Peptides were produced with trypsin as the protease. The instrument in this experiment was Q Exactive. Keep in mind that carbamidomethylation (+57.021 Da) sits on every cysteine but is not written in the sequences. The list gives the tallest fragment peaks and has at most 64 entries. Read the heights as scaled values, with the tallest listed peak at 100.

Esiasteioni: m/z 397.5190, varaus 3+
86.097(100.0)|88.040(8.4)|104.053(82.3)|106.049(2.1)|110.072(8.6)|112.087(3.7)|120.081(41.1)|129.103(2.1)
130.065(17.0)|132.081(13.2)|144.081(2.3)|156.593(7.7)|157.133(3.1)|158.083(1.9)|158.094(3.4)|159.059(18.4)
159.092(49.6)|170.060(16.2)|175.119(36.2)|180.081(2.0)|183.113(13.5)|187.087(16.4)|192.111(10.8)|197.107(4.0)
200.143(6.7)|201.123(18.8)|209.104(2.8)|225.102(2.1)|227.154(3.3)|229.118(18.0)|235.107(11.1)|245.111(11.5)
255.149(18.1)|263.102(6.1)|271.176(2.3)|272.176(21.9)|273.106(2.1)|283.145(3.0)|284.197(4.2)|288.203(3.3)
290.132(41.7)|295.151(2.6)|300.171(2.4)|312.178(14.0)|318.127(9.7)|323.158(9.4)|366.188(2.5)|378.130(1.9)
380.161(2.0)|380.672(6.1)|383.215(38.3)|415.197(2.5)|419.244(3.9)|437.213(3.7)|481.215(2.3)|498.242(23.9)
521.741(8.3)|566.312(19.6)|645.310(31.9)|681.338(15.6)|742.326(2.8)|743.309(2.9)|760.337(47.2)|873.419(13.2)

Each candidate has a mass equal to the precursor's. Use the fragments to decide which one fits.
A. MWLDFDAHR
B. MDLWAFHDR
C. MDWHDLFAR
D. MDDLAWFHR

A, peptide MWLDFDAHR. The b and y ion matches total 13 for A, 3 for B, 1 for C and 3 for D.

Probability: 0.98
Ions assigned:
  175.119 y1 +R
  312.178 y2 +H
  156.593 y2(2+)
  383.215 y3 +A
  192.111 y3(2+)
  498.242 y4 +D
  645.310 y5 +F
  323.158 y5(2+)
  760.337 y6 +D
  380.672 y6(2+)
  873.419 y7 +L
  437.213 y7(2+)
  318.127 b2 +MW
  158.094 y1-17
  295.151 y2-17
  366.188 y3-17
  481.215 y4-17
  742.326 y6-18
  743.309 y6-17
  521.741 y8-17(2+)
  290.132 a2
  201.123 internal LD-28
  209.104 internal AH
  229.118 internal LD
  235.107 internal DF-28
  263.102 internal DF
  272.176 internal WL-28
  300.171 internal WL
  378.130 internal DFD
  415.197 internal WLD
  86.097 immonium L/I
  88.040 immonium D
  104.053 immonium M
  110.072 immonium H
  112.087 immonium R-17
  120.081 immonium F
  159.092 immonium W